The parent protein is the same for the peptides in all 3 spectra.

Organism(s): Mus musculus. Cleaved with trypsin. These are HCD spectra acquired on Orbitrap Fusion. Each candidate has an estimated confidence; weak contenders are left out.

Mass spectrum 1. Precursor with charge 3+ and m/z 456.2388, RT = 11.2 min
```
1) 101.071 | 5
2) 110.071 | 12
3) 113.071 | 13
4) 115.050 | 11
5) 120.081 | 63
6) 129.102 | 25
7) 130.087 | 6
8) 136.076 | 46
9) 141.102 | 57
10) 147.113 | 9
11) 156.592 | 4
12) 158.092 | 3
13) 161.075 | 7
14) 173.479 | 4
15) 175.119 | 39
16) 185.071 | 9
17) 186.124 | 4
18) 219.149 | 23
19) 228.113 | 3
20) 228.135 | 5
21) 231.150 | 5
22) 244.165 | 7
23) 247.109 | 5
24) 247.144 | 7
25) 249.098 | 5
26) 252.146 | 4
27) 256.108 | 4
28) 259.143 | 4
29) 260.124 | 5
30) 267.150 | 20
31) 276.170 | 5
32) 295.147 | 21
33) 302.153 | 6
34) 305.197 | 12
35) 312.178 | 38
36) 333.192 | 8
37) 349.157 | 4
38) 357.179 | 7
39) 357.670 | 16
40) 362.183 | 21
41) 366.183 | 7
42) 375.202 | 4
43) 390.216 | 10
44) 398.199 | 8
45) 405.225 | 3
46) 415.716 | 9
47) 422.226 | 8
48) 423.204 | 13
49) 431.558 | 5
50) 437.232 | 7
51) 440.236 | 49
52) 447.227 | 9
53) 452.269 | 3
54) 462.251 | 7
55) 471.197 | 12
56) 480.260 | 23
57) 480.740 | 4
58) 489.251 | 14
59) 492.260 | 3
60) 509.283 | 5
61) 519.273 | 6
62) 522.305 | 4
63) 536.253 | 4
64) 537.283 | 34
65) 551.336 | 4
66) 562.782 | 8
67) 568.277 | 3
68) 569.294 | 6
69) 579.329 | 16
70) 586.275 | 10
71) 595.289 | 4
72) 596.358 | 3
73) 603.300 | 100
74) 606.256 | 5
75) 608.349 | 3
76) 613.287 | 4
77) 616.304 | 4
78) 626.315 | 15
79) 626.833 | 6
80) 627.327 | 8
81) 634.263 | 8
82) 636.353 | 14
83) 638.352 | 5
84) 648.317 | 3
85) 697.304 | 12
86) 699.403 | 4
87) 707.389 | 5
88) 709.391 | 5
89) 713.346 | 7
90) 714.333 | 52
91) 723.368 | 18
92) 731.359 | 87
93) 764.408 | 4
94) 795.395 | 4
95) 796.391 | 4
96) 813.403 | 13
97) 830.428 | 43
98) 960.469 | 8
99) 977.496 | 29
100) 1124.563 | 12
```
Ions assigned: {"Imm-Q": 101.071, "Imm-H": 110.071, "Imm-F": 120.081, "Imm-Y": 136.076, "y2^2": 156.592, "y1-NH3": 158.092, "y1": 175.119, "FV-CO internal": 219.149, "VQ internal": 228.135, "FV internal": 247.144, "FF-CO internal": 267.150, "FF internal": 295.147, "y4^2": 302.153, "y2": 312.178, "y5-NH3^2": 357.670, "y5^2": 366.183, "FVQ internal": 375.202, "b2": 390.216, "y6^2": 415.716, "y3-H2O": 422.226, "y3": 440.236, "y7-NH3^2": 480.740, "y7^2": 489.251, "a3": 509.283, "b3-H2O": 519.273, "b3": 537.283, "y8^2": 562.782, "y4-NH3": 586.275, "y4": 603.300, "b4": 636.353, "y5-NH3": 714.333, "y5": 731.359, "b5": 764.408, "y6-NH3": 813.403, "y6": 830.428, "y7-NH3": 960.469, "y7": 977.496, "y8": 1124.563}
Candidates, best first:
* K(+114.04)FFVQYQHR: confident, 99%

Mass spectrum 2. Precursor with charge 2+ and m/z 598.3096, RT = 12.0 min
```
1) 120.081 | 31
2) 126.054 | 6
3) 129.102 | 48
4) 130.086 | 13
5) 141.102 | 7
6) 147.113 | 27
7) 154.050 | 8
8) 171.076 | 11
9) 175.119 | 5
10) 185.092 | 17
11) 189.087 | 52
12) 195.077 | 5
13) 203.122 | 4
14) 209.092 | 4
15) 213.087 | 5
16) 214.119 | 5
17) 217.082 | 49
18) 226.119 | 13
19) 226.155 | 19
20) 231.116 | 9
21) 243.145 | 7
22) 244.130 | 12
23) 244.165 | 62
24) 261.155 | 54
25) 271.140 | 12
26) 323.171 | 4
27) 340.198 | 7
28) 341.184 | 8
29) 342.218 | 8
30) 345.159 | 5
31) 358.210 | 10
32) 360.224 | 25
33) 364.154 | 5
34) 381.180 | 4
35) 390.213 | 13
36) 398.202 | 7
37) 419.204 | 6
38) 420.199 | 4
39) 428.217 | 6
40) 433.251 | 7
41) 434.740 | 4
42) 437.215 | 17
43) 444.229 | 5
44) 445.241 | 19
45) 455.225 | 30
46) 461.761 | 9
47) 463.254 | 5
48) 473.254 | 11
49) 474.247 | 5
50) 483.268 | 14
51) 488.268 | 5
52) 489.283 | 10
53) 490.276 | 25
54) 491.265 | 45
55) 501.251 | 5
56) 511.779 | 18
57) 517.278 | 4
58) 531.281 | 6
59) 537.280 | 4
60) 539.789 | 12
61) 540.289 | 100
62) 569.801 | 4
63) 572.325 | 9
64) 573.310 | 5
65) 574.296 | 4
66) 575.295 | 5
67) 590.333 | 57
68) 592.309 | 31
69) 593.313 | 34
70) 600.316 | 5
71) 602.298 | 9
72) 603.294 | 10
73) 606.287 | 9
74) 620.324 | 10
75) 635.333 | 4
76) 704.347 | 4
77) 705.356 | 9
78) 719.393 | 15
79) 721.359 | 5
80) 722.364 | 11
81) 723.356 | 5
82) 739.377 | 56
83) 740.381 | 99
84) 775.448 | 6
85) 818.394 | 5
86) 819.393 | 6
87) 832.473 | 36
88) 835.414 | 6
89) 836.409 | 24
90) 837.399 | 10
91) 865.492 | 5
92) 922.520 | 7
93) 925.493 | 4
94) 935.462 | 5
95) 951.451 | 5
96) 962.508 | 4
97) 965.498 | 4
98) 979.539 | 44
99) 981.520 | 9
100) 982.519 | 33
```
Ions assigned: {"Imm-F": 120.081, "y1-H2O": 129.102, "y1-NH3": 130.086, "y1": 147.113, "a2": 189.087, "b2": 217.082, "y2-H2O": 243.145, "y2-NH3": 244.130, "y2": 261.155, "MVN internal": 345.159, "y3": 360.224, "b3": 364.154, "VMVN internal": 444.229, "y4-H2O": 473.254, "FK(+114.04)V internal": 489.283, "y7^2": 490.276, "y4": 491.265, "K(+114.04)VMV internal": 572.325, "y5-NH3": 573.310, "y5": 590.333, "b4": 606.287, "FK(+114.04)VM internal": 620.324, "b5": 705.356, "y6": 832.473, "b7": 935.462, "y7-NH3": 962.508, "y7": 979.539}
Candidates, best first:
* SEFK(+114.04)VMVNK: confident, 99%

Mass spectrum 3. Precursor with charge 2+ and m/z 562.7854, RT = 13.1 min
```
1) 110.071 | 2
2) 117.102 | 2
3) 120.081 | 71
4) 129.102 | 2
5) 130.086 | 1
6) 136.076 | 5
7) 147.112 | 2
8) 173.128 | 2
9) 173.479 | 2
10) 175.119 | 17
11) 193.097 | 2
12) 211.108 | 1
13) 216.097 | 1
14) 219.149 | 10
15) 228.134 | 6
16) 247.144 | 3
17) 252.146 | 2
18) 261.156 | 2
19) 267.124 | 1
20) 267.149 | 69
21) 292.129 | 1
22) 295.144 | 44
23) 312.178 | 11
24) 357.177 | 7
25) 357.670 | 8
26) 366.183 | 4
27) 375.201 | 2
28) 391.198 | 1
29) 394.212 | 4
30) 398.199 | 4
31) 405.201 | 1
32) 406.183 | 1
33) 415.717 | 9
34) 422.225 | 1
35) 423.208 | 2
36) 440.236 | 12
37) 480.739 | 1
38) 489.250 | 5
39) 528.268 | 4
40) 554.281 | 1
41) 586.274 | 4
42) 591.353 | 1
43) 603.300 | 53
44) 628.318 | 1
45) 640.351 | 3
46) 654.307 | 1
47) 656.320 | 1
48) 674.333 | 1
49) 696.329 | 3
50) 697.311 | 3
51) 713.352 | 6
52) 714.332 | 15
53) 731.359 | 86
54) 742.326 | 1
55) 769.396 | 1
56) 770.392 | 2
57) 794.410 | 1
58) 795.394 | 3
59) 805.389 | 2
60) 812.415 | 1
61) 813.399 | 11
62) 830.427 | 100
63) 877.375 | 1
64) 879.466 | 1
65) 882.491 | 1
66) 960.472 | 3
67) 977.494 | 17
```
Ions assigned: {"Imm-H": 110.071, "Imm-F": 120.081, "Imm-Y": 136.076, "y1": 175.119, "FV-CO internal": 219.149, "VQ internal": 228.134, "FV internal": 247.144, "a2": 267.149, "QY internal": 292.129, "b2": 295.144, "y2": 312.178, "y5-NH3^2": 357.670, "y5^2": 366.183, "FVQ internal": 375.201, "VQY internal": 391.198, "b3": 394.212, "y6^2": 415.717, "y3-H2O": 422.225, "y3-NH3": 423.208, "y3": 440.236, "y7-NH3^2": 480.739, "y7^2": 489.250, "y4-NH3": 586.274, "y4": 603.300, "y5-NH3": 714.332, "y5": 731.359, "b6": 813.399, "y6": 830.427, "y7-NH3": 960.472, "y7": 977.494}
Candidates, best first:
* FFVQYQHR: confident, 99%

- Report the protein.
  Galectin-9 (Lgals9, O08573).

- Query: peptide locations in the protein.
  SEFKVMVNK (107-115), KFFVQYQHR (116-124), FFVQYQHR (117-124).

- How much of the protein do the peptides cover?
  Out of 353 residues, 18; that is 5%.